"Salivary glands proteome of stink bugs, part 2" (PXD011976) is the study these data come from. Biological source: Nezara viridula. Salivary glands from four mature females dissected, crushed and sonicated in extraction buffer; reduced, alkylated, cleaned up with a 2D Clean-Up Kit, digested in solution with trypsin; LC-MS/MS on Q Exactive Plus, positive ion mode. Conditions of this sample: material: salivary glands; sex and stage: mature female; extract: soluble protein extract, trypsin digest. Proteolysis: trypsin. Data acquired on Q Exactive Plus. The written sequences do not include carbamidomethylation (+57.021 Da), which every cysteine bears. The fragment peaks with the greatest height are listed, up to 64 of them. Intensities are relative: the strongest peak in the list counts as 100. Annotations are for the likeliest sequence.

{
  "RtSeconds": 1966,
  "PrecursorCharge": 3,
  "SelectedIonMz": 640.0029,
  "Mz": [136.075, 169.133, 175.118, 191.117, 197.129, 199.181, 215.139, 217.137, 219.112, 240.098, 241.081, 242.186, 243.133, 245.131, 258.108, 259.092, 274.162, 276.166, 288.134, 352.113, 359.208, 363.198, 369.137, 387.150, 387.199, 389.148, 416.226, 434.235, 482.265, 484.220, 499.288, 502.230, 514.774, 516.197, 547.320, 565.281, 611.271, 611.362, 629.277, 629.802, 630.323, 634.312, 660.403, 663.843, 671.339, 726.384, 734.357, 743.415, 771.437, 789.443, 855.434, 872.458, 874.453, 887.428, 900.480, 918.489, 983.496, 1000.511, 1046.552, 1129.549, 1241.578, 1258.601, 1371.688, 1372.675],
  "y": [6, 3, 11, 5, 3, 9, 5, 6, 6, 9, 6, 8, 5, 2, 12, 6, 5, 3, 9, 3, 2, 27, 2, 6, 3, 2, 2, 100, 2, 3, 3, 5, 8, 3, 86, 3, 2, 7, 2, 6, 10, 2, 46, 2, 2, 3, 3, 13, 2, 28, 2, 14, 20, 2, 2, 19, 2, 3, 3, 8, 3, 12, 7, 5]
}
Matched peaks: 175.118 is y1, 215.139 is int(LE-28), 217.137 is int(ML-28), 240.098 is int(EQ-18), 241.081 is int(EE-18), 242.186 is b2, 243.133 is int(LE), 245.131 is int(ML), 258.108 is int(EQ), 259.092 is int(EE), 274.162 is y5^2, 276.166 is y2, 363.198 is y3, 369.137 is int(EQE-18), 387.150 is int(EQE), 389.148 is int(EQM), 416.226 is y4-18, 434.235 is y4, 482.265 is b4-17, 499.288 is b4, 502.230 is int(EQML), 514.774 is y9-18^2, 516.197 is int(EQEE), 547.320 is y5, 565.281 is b9^2, 629.802 is b10^2, 630.323 is b5, 660.403 is y6, 726.384 is b6-17, 743.415 is b6, 771.437 is y7-18, 789.443 is y7, 855.434 is b7-17, 872.458 is b7, 900.480 is y8-18, 918.489 is y8, 983.496 is b8-17, 1000.511 is b8, 1046.552 is y9, 1129.549 is b9, 1241.578 is b10-17, 1258.601 is b10, 1371.688 is b11
Top candidate: LKEQMLEQEELIASTR (0.99)
Molecular formula: C81H140N22O29S
Monoisotopic mass: 1916.9877 Da
Error: -0.4 ppm
Intensity explained: 84%
Backbone bonds with an ion: 13 of 15
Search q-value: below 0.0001
Source protein: Kinesin-like protein (NEZAVI_LOCUS14405, A0A9P0HRL8)
Location: 460-475
Protein's organism: Nezara viridula
Precursor neutral mass: 1916.987 Da